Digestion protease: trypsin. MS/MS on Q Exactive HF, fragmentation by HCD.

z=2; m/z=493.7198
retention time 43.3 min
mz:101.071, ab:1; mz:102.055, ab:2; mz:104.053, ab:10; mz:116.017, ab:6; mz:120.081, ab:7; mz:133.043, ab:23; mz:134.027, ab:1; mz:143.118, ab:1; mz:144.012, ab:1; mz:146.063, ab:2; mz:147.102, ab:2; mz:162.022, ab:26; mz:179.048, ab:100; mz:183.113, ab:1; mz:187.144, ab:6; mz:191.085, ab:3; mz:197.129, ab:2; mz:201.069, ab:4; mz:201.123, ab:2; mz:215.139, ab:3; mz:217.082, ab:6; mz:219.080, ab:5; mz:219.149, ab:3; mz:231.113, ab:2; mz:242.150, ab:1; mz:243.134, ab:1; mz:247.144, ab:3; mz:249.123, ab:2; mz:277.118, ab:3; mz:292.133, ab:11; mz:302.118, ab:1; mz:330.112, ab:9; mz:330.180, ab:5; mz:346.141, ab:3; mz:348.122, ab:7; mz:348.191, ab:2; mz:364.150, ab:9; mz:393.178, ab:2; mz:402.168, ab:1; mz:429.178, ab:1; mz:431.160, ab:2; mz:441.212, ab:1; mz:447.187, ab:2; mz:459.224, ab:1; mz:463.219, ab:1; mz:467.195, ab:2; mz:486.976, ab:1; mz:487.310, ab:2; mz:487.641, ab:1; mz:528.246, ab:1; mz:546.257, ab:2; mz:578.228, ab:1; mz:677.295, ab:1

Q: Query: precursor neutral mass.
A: First m/z − 1.00728, then × 2: 985.425 Da.

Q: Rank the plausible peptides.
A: MSEFVTLC(cam)
Estimated probability: 95%
Not ruled out: -

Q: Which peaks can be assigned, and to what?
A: 102.055 Imm-E, 104.053 Imm-M, 120.081 Imm-F, 133.043 Imm-C(cam), 179.048 y1, 183.113 internal VT-H2O, 187.144 internal TL-CO, 191.085 a2, 197.129 internal TL-H2O, 201.069 b2-H2O, 201.123 internal VT, 215.139 internal TL, 217.082 internal SE, 219.080 b2, 219.149 internal FV-CO, 247.144 internal FV, 249.123 internal EF-CO, 277.118 internal EF, 292.133 y2, 330.112 b3-H2O, 330.180 internal FVT-H2O, 346.141 internal SEF-H2O, 348.122 b3, 348.191 internal FVT, 364.150 internal SEF, 393.178 y3, 463.219 internal SEFV, 677.295 b6-H2O

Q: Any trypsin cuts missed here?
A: No missed cleavages.

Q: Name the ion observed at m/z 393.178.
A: Identity of m/z 393.178: y3 - the last 3 residues (TLC), charge 1+.